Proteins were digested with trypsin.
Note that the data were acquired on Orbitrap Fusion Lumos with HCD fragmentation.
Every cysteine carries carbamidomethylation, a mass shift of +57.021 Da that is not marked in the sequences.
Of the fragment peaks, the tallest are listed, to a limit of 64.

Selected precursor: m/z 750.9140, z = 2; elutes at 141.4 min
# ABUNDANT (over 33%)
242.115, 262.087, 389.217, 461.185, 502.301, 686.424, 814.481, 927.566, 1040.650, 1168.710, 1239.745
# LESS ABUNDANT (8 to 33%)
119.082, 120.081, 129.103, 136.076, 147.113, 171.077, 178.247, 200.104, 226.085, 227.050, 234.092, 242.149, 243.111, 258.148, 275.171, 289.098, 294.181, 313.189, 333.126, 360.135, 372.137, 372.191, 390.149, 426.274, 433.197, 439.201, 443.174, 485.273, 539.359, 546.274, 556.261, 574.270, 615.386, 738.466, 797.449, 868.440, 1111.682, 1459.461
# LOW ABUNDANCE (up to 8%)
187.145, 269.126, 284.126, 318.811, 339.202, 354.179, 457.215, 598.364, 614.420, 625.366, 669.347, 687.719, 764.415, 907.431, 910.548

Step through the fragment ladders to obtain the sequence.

The neutral mass is 1499.813 Da for the 2+ precursor at m/z 750.9140.

y series from the C-terminal end, starting value H2O + H+ (19.018):
y1 147.113: +128.095 = K
y2 275.171: +128.058 = Q
y3 389.217: +114.046 = N
y4 502.301: +113.084 = L/I
y5 615.386: +113.085 = L/I
y6 686.424: +71.038 = A
y7 814.481: +128.057 = Q
y8 927.566: +113.085 = L/I
y9 1040.650: +113.084 = L/I
y10 1111.682: +71.032 = A
y11 1168.710: +57.028 = G
y12 1239.745: +71.035 = A
Step from the final y ion to the whole peptide (MH+): 261.08 = perhaps C(+57.02) + T, or M(+15.99) + N (order unknown)

b-ion series, N-terminus onward, starting at 1.007 (a proton):
b2 262.087: +261.080 = perhaps C(+57.02) + T, or M(+15.99) + N (order unknown)
b3 333.126: +71.039 = A
b4 390.149: +57.023 = G
b5 461.185: +71.036 = A
b6 574.270: +113.085 = L/I

Putting the steps together: {261.080}AGALLQALLNQK. This is not a full sequence. Each L may be isoleucine.

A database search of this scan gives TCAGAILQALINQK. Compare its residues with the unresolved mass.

The gap of 261.080 is TC(+57.02), calculated 261.078.
The whole peptide comes to 1499.813 Da, against 1499.813 measured.

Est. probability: 0.99
Fragment assignments: 129.103: y1-H2O; 147.113: y1; 200.104: int. QA; 234.092: a2; 242.149: int. LQ; 243.111: int. NQ; 258.148: y2-NH3; 262.087: b2; 275.171: y2; 289.098: int. CAG; 313.189: int. LQA; 333.126: b3; 360.135: int. CAGA; 372.137: b4-H2O; 372.191: y3-NH3; 389.217: y3; 390.149: b4; 426.274: int. AILQ; 443.174: b5-H2O; 461.185: b5; 485.273: y4-NH3; 502.301: y4; 546.274: a6; 556.261: b6-H2O; 574.270: b6; 598.364: y5-NH3; 615.386: y5; 669.347: b7-H2O; 686.424: y6; 797.449: y7-NH3; 814.481: y7; 868.440: b9-H2O; 910.548: y8-NH3; 927.566: y8; 1040.650: y9; 1111.682: y10; 1168.710: y11; 1239.745: y12